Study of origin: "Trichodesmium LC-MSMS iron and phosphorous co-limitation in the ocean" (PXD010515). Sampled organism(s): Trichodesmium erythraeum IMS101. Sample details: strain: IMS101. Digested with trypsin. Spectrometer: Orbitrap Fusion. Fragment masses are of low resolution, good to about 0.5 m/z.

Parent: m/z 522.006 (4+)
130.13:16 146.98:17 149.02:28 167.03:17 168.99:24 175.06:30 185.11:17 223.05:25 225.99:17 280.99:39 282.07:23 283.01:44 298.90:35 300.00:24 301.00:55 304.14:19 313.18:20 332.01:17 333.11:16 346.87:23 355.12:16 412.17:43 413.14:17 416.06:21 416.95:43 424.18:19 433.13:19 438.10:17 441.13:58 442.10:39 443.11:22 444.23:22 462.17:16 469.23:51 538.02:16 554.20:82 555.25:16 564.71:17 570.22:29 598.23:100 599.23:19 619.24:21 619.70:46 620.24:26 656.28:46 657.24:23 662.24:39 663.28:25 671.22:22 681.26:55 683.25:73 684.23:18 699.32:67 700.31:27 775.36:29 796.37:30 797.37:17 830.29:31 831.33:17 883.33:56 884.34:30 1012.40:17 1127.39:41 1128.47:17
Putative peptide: RVGVGETMQDESLELHER
Reliability: near certain
Molecular formula: C85H141N27O32S | Calculated monoisotopic mass: 2083.9957 Da | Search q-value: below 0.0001 | Observed mass: 2083.995 Da
Assignments: 175.06 is y1; 304.14 is y2; 313.18 is b3; 412.17 is b4; 441.13 is y3; 469.23 is b5; 554.20 is y4; 555.25 is y4 M+1; 564.71 is y9 2+; 570.22 is a6; 598.23 is b6; 599.23 is b6 M+1; 619.24 is y10-H2O 2+; 681.26 is b7-H2O; 683.25 is y5; 684.23 is y5 M+1; 699.32 is b7; 700.31 is b7 M+1; 796.37 is y6; 797.37 is y6 M+1; 830.29 is b8; 831.33 is b8 M+1; 883.33 is y7; 884.34 is y7 M+1; 1012.40 is y8; 1127.39 is y9; 1128.47 is y9 M+1